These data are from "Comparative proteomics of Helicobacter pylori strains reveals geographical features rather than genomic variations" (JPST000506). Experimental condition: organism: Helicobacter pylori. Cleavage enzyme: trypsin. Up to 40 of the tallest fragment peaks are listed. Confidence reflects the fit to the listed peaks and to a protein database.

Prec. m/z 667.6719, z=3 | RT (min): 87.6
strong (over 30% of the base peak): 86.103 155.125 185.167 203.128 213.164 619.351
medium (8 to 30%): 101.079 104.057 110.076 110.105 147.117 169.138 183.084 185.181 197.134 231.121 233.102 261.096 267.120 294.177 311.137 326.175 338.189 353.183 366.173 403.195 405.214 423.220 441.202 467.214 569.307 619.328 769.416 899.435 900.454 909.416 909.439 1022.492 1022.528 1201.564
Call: VMEAQLQSTIMTVHEVGK
Match confidence: probable, 90%
Precursor error: -6.6 ppm
Intensity explained: 19%
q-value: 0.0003
Neutral mass: 1999.994 Da
Identified fragments:
- y1+, 147.117
- a2+, 203.128
- b2+, 231.121
- y6-NH3++, 326.175
- y5+, 569.307
- y7+, 769.416
- b16++, 899.435
- y8+, 900.454